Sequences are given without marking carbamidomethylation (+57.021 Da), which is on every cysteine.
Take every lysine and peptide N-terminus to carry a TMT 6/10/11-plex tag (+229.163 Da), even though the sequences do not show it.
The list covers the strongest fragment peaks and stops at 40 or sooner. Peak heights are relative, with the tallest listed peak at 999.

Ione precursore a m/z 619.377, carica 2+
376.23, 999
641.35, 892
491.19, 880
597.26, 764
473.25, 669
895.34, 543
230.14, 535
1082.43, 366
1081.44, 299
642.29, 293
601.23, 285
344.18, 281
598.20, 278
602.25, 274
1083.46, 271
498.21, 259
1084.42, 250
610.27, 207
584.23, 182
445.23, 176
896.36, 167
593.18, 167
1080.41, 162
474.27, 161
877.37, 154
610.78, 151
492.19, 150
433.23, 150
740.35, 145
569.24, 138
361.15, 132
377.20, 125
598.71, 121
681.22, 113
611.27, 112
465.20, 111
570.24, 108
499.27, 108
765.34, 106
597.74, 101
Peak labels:
* 376.23 = y1
* 473.25 = y2
* 641.35 = y4
* 740.35 = y5
* 877.37 = y6
* 361.15 = b1
* 498.21 = b2
* 597.26 = b3
* 765.34 = b5
* 569.24 = a3
* 610.27 = p-H2O^2
* 377.20 = y1+i
* 474.27 = y2+i
* 499.27 = b2+i
* 642.29 = y4+i
Candidate: MHVPAPK
Match confidence: probable, 95%
Intensity explained: 45%
Precursor neutral mass: 1236.739 Da

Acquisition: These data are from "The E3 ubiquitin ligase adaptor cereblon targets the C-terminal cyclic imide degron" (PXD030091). The study covers Homo sapiens and Bos taurus. The sample: strain: MM.1S; material: cells. For digestion, trypsin was used. Note that the data were acquired on Orbitrap Fusion Lumos with CID fragmentation. Fragment tolerance: 0.5 m/z.